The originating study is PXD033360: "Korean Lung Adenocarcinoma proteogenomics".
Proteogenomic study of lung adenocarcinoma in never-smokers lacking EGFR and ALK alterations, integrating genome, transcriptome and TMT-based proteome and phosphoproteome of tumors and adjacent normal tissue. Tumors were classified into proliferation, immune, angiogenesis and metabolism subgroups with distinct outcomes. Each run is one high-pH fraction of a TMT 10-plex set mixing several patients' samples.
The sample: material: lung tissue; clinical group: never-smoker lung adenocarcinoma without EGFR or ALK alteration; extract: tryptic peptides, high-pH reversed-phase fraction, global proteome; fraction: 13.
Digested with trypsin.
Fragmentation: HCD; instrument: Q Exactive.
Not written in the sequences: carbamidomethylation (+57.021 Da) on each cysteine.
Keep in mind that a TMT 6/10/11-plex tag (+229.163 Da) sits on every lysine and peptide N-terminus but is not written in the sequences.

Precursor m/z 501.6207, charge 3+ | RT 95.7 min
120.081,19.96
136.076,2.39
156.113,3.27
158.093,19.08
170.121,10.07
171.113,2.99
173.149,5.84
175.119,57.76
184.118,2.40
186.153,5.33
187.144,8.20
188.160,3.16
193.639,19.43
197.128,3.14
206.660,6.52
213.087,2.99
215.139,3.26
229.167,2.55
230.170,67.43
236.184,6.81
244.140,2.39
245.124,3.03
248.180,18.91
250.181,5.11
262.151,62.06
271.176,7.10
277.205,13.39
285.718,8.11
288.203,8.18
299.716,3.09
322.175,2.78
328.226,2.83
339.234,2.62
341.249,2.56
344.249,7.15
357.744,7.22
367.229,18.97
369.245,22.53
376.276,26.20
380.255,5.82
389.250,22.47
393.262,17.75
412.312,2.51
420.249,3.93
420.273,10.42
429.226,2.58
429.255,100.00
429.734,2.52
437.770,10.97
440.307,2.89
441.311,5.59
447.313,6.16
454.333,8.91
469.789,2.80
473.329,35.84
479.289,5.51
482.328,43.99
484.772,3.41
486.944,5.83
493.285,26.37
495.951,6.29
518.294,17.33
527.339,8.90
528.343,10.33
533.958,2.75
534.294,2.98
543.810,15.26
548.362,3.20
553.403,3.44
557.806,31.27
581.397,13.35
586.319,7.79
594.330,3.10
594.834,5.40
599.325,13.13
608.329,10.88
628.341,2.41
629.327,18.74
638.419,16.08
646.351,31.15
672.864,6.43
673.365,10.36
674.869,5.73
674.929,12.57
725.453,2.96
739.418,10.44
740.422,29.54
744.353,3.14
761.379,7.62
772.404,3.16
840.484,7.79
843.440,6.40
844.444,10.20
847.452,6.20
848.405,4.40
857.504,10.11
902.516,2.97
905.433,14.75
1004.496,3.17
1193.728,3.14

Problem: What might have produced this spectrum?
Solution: RLVGSDQETLR, 99%

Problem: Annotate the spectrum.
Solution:
158.093 → y1-NH3
175.119 → y1
187.144 → int. TL-CO
193.639 → b1²⁺
197.128 → int. TL-H2O
215.139 → int. TL
230.170 → intact tag
250.181 → b2²⁺
271.176 → y2-NH3
288.203 → y2
299.716 → b3²⁺
328.226 → b4²⁺
389.250 → y3
420.249 → b6-H2O²⁺
429.255 → b6²⁺
482.328 → b2-NH3
484.772 → b7-NH3²⁺
493.285 → b7²⁺
495.951 → parent-NH3³⁺
518.294 → y4
557.806 → b8²⁺
581.397 → b3-NH3
599.325 → b9-H2O²⁺
608.329 → b9²⁺
628.341 → y5-H2O
629.327 → y5-NH3
638.419 → b4-NH3
646.351 → y5
725.453 → b5-NH3
744.353 → y6-NH3
761.379 → y6
840.484 → b6-NH3
848.405 → y7
857.504 → b6
905.433 → y8
1004.496 → y9

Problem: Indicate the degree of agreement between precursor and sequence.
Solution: Against the calculated m/z of 501.6211, the error is -0.8 ppm.

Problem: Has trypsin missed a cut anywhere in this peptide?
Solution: Missed cleavage count: 1; located after R1.

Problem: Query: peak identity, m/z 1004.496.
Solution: It is y9 at m/z 1004.496: the last 9 residues (VGSDQETLR), charge 1+.